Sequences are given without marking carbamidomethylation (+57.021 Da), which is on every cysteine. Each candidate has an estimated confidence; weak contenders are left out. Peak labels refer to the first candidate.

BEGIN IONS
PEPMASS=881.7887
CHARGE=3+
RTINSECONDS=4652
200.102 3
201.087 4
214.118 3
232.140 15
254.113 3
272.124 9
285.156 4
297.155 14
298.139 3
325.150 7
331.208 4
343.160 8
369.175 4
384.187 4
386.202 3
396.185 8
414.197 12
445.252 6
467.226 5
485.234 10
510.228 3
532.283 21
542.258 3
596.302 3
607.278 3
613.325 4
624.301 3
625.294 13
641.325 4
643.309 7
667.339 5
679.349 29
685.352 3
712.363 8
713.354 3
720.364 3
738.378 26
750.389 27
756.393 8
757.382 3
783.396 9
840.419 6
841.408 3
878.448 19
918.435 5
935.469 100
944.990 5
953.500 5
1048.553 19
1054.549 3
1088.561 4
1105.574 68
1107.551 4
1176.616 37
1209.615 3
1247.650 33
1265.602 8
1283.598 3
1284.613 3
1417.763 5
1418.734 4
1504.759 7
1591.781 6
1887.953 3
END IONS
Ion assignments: {"y2 +GR": 232.140, "y3 +V": 331.208, "y4 +N": 445.252, "y5 +S": 532.283, "y6 +F": 679.349, "y7 +A": 750.389, "y8 +Q": 878.448, "y9 +G": 935.469, "y10 +L": 1048.553, "y11 +G": 1105.574, "y12 +A": 1176.616, "y13 +A": 1247.650, "y15 +GL": 1417.763, "y20": 1887.953, "b2 +EA": 201.087, "b3 +A": 272.124, "b4 +A": 343.160, "b5 +A": 414.197, "b6 +A": 485.234, "b7 +G": 542.258, "b8 +T": 643.309, "b9 +L": 756.393, "y9-NH3": 918.435, "y11-NH3": 1088.561, "b3-H2O": 254.113, "b4-H2O": 325.150, "b5-H2O": 396.185, "b6-H2O": 467.226, "b8-H2O": 625.294, "b9-H2O": 738.378, "b15-H2O": 1265.602, "a5": 386.202, "int. AQ": 200.102, "int. NV": 214.118, "int. AAAA": 285.156, "int. PAQ": 297.155, "int. PAQS": 384.187}
Top candidate: EAAAAAGTLPAQSSGLAAGLGQAFSNVGR
How sure: very strong, 99%
Also possible: nothing close
Modifications: none; Elemental formula: C112H183N35O39; Calculated monoisotopic mass: 2642.3412 Da; Error: +1.1 ppm; Intensity explained: 83%; Bonds covered: 21 of 28; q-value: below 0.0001; Organism: Sordaria macrospora; Residues the ladder does not order: E1-A2, P10-S14, G15-L16, G28-R29

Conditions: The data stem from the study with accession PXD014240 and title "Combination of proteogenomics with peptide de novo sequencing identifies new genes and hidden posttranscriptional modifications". This sample is of Sordaria macrospora origin. Digest: trypsin.